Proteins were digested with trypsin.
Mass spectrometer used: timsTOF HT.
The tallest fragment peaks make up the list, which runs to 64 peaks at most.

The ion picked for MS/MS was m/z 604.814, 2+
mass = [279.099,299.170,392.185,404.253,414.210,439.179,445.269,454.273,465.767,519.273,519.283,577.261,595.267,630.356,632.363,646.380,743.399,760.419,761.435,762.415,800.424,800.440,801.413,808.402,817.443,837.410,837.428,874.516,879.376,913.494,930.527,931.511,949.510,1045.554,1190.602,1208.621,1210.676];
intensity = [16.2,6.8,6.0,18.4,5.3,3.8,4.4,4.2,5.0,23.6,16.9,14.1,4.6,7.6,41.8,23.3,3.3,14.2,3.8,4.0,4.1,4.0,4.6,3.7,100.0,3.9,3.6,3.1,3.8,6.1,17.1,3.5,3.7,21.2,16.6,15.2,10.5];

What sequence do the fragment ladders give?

The neutral mass calculated from the precursor m/z 604.814 and charge 2+ is 1207.613 Da.

y series (read from the C-terminus; start 19.018, water plus a proton):
y ion 404.253: +385.235 = an unread stretch
y ion 519.273: +115.020 = tentatively D
y ion 632.363: +113.090 = L/I
y ion 760.419: +128.056 = Q
y ion 817.443: +57.024 = G
y ion 930.527: +113.084 = L/I
y ion 1045.554: +115.027 = D
From the end of the y ladder to the whole peptide (MH+): 163.07 = Y

The b ions, taken from the N-terminus, build up from a proton (1.007):
b2 279.099: +278.092 = a gap that could be D + Y, or F + M, or M + M(+15.99)
b3 392.185: +113.086 = L/I
b5 577.261: +185.076 = a gap that could be A + N, or G + Q

These steps get as far as YDLGQL<115.020><385.235>, leaving the gaps open. L is written for L/I.

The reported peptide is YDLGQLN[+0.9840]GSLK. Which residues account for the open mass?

- N[+0.9840]: calculated 115.027, observed 115.020
- GSLK: calculated 385.233, observed 385.235
Whole peptide: calculated 1207.608 Da, measured 1207.613.

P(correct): 99%
Identified fragments:
279.099 → b2
299.170 → internal LGQ
392.185 → b3
404.253 → y4
465.767 → y9^2+
519.273 → y5
577.261 → b5
632.363 → y6
743.399 → y7-NH3
760.419 → y7
800.424 → y8-NH3
817.443 → y8
913.494 → y9-NH3
930.527 → y9
1045.554 → y10
1208.621 → precursor